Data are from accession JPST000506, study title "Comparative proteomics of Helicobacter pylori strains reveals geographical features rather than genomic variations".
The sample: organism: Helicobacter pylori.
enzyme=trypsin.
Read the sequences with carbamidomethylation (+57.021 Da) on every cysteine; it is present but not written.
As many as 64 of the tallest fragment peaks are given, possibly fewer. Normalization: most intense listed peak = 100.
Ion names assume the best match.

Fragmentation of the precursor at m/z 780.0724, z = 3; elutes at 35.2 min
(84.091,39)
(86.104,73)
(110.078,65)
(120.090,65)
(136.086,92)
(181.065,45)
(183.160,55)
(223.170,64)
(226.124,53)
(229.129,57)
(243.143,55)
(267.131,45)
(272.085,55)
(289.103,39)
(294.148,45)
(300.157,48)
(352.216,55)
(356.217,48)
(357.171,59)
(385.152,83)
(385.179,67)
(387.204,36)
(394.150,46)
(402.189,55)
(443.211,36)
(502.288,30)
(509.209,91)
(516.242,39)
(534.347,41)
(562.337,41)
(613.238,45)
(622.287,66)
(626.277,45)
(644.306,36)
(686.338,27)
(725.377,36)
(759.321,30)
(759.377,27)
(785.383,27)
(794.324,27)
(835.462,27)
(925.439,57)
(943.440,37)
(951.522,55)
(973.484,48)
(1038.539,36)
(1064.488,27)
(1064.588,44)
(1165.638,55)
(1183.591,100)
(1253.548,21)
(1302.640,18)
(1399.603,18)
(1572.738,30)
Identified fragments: 1183.591 = y10; 509.209 = y4; 385.152 = b3-NH3; 622.287 = y5; 925.439 = b8-H2O; 402.189 = b3; 1165.638 = y10-H2O; 300.157 = internal EVA; 356.217 = internal LLE; 973.484 = y8; 626.277 = b5-H2O; 562.337 = internal PITLH; 516.242 = internal CLLE; 289.103 = b2; 943.440 = b8; 387.204 = internal CLL; 644.306 = b5; 725.377 = b6-H2O; 1038.539 = b9-H2O; 759.321 = y6
Ranking:
* QCLLEVAELVPITLHLSCDK: 90%
Error: -5.1 ppm; Explained intensity: 40%; Bonds covered: 9 of 19; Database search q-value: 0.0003; Precursor neutral mass: 2337.195 Da; Order not shown by the fragments: Q1-C2, L4-E5, V6-E8, L9-V10, P11-I12, T13-L14, S17-K20